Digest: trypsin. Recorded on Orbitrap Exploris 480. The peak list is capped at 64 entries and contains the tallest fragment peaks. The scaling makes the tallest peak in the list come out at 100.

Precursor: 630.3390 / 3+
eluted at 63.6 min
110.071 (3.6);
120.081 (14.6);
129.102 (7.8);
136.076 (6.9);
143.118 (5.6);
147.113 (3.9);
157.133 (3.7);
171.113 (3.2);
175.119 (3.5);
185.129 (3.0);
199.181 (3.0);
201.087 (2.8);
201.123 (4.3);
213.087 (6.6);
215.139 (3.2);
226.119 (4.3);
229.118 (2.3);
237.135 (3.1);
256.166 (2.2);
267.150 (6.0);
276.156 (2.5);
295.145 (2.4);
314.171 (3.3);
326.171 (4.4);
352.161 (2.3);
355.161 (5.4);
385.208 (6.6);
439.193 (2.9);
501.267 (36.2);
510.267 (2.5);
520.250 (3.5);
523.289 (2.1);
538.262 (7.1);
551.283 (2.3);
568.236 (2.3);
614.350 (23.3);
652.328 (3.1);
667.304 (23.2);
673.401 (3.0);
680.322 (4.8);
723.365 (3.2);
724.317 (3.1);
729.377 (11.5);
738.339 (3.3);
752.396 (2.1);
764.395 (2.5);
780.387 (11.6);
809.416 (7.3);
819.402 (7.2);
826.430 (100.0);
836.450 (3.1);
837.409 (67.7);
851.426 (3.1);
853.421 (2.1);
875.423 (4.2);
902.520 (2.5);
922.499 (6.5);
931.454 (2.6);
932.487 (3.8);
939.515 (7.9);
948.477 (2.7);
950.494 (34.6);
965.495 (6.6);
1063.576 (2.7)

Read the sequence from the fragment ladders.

From precursor m/z 630.3390 and charge 3+, the neutral mass comes to 1887.995 Da.

The y series goes from the C-terminus, and its starting value is water plus a proton (19.018):
y1 147.113: +128.095 = K
y2 276.156: +129.043 = E
y4 501.267: +225.111 = tentatively P + Q, order unknown
y5 614.350: +113.083 = L/I
y6 729.377: +115.027 = D
y7 826.430: +97.053 = P
y8 939.515: +113.085 = L/I
Delta mass, final y ion to intact peptide (MH+): 949.49 = an open gap

b series from the N-terminal end, starting value H+ (1.007):
b2 237.135: +236.128 = tentatively H + V, order unknown
b3 352.161: +115.026 = D
b4 439.193: +87.032 = S
b5 538.262: +99.069 = V
b6 667.304: +129.042 = E
b7 780.387: +113.083 = L/I
b8 837.409: +57.022 = G
b9 950.494: +113.085 = L/I
b10 1063.576: +113.082 = L/I

So far the sequence reads [236.128]DSVELGLLPDL[225.111]EK, with masses in place of the unread parts. I and L are not distinguished.

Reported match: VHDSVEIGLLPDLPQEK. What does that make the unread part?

VH weighs 236.127, for the gap of 236.128.
PQ weighs 225.111, for the gap of 225.111.
Calculated mass 1887.994 Da; observed 1887.995 Da.

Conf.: near certain, 99%
Peak identities: 826.430 = y7; 837.409 = b8; 501.267 = y4; 950.494 = b9; 614.350 = y5; 667.304 = b6; 780.387 = b7; 729.377 = y6; 939.515 = y8; 129.102 = y1-18; 809.416 = a8; 819.402 = b8-18; 538.262 = b5; 213.087 = int(PD); 922.499 = a9; 143.118 = int(IG-28); 355.161 = int(PQE); 680.322 = int(PDLPQE); 326.171 = int(LPD); 226.119 = int(PQ); 201.123 = int(VE-28); 147.113 = y1; 932.487 = b9-18; 110.071 = immonium H; 520.250 = b5-18; 171.113 = int(IG); 237.135 = b2; 439.193 = b4; 1063.576 = b10; 276.156 = y2; 510.267 = a5; 229.118 = int(VE); 352.161 = b3; 551.283 = int(PDLPQ); 523.289 = b10-18^2+; 752.396 = a7